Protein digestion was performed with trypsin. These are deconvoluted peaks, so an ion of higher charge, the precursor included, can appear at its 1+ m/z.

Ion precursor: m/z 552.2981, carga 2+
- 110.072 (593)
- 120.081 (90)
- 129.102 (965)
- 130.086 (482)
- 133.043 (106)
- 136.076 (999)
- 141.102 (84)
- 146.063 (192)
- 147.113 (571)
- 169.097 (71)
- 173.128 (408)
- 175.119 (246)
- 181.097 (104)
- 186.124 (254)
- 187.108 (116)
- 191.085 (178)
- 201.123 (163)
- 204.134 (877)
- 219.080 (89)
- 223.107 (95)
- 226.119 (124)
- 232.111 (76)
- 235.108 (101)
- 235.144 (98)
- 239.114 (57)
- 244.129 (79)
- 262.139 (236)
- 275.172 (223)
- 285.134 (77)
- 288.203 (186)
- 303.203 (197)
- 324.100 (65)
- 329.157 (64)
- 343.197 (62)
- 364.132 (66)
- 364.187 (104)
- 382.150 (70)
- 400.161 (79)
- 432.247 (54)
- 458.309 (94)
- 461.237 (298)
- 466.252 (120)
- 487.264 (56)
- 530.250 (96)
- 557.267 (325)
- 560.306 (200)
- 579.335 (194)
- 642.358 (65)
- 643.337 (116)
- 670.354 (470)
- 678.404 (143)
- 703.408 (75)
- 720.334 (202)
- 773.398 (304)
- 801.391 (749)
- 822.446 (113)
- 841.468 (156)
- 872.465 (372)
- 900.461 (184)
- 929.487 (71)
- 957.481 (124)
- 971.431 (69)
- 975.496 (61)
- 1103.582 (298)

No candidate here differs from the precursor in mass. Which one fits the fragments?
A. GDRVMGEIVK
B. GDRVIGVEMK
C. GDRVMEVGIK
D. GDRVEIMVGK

D (GDRVEIMVGK).

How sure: 99%
Fragment assignments: 147.113 y1, 204.134 y2, 303.203 y3, 329.157 b3, 557.267 b5, 670.354 b6, 801.391 b7, 900.461 b8, 957.481 b9, 129.102 y1-H2O, 130.086 y1-NH3, 186.124 y2-H2O, 187.108 y2-NH3, 642.358 a6, 773.398 a7, 872.465 a8, 929.487 a9, 1103.582 precursor